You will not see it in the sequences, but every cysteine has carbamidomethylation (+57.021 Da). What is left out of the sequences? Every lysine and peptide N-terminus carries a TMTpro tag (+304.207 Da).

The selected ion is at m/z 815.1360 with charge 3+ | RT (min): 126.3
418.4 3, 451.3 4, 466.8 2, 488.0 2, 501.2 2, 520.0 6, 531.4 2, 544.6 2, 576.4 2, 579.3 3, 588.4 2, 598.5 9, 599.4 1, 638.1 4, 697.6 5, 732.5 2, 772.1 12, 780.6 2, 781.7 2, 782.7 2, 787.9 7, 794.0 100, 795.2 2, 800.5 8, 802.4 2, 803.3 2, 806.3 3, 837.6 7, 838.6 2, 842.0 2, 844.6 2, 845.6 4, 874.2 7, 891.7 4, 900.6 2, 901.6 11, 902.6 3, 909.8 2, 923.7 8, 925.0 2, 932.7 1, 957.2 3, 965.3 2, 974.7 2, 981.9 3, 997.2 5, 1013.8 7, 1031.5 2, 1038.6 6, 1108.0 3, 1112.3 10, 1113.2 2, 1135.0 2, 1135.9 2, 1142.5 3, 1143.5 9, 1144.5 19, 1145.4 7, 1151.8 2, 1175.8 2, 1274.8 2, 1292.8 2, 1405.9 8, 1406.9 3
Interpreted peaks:
598.5	y2 +FK
697.6	y3 +V
844.6	y4 +M(ox)
901.6	y5 +G
1038.6	y6 +H
520.0	y6(2+)
1151.8	y7 +L
957.2	y16(2+)
1013.8	y17(2+) +L
418.4	b1 +I
531.4	b2 +L
732.5	b5 +GSG
845.6	b6 +I
1292.8	b11
1405.9	b12 +L
772.1	b13(2+) +H
874.2	b15(2+) +GM(ox)
923.7	b16(2+) +V
997.2	b17(2+) +F
1274.8	b11-18
599.4	y2 iso1
902.6	y5 iso1
1406.9	b12 iso1
Match: ILGSGISSSSVLHGM(ox)VFK (prob. 0.99)
Modifications: oxidation on M15
Theoretical neutral mass: 2442.3802 Da
Precursor error: +2.5 ppm
Share of listed intensity explained: 32%
Cleavages seen: 11 of 17
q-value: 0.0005
Protein: T-complex protein 1 subunit theta (CCT8, P50990)
Residues: 207-224
Taxon: Homo sapiens

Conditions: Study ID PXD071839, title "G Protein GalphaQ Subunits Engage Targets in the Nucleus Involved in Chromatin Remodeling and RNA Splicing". Material from Homo sapiens was analysed. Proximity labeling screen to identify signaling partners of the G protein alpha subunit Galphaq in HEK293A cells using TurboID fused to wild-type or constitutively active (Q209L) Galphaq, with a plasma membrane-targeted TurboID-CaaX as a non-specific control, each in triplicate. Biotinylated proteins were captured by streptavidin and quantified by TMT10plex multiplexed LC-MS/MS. Conditions of this sample: strain: HEK293A; material: cells; extract: streptavidin pulldown of biotinylated proteins; multiplexed conditions: Galphaq(Q209L)-TurboID, Galphaq(wild type)-TurboID, TurboID-CaaX control. Digestion was done with trypsin. Mass spectrometer: Orbitrap Fusion. Fragmentation method: CID. Expect fragment mass errors of up to 0.5 m/z.